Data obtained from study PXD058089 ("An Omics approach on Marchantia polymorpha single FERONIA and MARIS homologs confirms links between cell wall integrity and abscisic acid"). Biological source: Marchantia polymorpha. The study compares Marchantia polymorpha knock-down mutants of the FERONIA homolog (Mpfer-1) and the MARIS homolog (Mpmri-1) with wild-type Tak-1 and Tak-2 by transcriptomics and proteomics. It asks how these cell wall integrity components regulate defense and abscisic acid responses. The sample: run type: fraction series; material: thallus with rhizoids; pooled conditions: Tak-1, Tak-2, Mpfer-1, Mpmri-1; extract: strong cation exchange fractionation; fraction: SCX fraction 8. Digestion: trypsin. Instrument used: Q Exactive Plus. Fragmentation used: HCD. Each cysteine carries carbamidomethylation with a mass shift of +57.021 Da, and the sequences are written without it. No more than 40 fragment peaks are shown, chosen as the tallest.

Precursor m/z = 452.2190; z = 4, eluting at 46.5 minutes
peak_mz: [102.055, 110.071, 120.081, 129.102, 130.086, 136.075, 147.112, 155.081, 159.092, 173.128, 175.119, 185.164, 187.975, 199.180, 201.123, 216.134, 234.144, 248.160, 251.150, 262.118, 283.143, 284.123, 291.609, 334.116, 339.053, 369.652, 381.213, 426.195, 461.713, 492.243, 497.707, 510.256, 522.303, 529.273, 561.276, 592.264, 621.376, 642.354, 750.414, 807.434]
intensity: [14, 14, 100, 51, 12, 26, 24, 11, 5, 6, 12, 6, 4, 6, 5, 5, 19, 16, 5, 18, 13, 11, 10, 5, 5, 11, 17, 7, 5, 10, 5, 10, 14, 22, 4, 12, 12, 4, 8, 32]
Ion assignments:
* 102.055 = imm E
* 120.081 = imm F
* 129.102 = y1-H2O
* 130.086 = y1-NH3
* 136.075 = imm Y
* 147.112 = y1
* 216.134 = y2-H2O
* 234.144 = y2
* 283.143 = a2
* 381.213 = y3
* 492.243 = y4-H2O
* 510.256 = y4
* 592.264 = b9++
Match: FYKEEEKNDLEFSK (confidence 0.90)
Modified residues: none
Precursor error: -2.8 ppm
Share of listed intensity explained: 55%
Source protein: Phosphoglycerate kinase (AXG93_1543s1030, A0A176VXE6)
Protein positions: 220-233
Measured neutral mass: 1804.847 Da
Order not fixed by the main ion series: F1-D9